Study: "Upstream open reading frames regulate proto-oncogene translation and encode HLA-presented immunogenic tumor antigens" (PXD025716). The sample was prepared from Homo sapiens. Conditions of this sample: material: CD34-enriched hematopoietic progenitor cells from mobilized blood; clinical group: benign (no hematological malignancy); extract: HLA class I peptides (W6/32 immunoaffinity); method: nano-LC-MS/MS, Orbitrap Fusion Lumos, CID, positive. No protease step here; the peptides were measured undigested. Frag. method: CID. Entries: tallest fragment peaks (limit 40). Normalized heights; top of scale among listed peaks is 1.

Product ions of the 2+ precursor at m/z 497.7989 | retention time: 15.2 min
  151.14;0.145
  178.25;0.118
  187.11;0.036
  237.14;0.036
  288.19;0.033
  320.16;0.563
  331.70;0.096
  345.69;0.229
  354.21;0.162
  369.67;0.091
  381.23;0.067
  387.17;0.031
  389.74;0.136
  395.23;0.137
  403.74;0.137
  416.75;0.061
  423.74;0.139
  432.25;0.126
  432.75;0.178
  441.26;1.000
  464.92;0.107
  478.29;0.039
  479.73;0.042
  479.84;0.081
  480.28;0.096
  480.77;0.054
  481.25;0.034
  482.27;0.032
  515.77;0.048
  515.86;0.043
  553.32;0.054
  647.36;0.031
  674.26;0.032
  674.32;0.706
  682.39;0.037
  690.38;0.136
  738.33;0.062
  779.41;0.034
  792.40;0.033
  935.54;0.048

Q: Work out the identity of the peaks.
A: 288.19 = y(3) +VGI, 482.27 = y(5) +GH, 682.39 = y(7) +IS, 354.21 = b(6)++, 403.74 = b(7)++ +V, 432.25 = b(8)++ +G, 553.32 = b(5)-NH3, 690.38 = b(6)-NH3, 345.69 = b(6)-NH3++, 395.23 = b(7)-NH3++, 423.74 = b(8)-NH3++

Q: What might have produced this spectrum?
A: RRISGHVGI
P(correct): 99%

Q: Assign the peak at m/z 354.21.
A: The ion b(6)++ accounts for m/z 354.21: the first 6 residues (RRISGH), charge 2+.

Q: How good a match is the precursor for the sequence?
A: That is an error of +0.1 ppm, since the calculated m/z is 497.7989.

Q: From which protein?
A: tRNA (34-2'-O)-methyltransferase regulator WDR6 (WDR6, Q9NNW5), residues 203 to 211.

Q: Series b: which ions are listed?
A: b6, b7 and b8.